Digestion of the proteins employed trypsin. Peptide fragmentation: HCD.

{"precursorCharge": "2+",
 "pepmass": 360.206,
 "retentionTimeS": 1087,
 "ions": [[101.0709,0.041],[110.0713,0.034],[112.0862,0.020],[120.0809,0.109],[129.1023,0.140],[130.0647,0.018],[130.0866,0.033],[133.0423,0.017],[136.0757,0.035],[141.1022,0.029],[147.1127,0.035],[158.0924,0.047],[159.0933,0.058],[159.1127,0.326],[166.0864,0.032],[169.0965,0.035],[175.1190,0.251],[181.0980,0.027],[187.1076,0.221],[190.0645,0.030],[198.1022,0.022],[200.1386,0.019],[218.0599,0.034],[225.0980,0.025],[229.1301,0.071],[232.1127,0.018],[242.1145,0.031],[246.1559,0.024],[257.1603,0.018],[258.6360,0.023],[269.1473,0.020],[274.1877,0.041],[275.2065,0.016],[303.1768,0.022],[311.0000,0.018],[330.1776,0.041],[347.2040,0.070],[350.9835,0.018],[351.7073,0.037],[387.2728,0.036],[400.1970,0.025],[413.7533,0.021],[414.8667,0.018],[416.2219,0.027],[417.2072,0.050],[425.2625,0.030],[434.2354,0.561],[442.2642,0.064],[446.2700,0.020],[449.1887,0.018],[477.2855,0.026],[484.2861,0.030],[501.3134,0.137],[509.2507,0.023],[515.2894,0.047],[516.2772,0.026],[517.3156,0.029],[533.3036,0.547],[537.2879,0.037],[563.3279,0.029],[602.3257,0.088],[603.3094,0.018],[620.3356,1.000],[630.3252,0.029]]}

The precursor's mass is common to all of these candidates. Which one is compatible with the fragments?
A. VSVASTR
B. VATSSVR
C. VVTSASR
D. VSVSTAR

D: VSVSTAR. Matched b and y ions stand at 5 for A, 3 for B, 2 for C and 7 for D.

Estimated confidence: 0.99
Assigned peaks: [(175.12, "y1"), (246.16, "y2"), (347.20, "y3"), (434.24, "y4"), (533.30, "y5"), (620.34, "y6"), (187.11, "b2"), (158.09, "y1-NH3"), (229.13, "y2-NH3"), (330.18, "y3-NH3"), (416.22, "y4-H2O"), (417.21, "y4-NH3"), (515.29, "y5-H2O"), (516.28, "y5-NH3"), (602.33, "y6-H2O"), (603.31, "y6-NH3"), (169.10, "b2-H2O"), (159.11, "a2"), (112.09, "Imm-R-NH3")]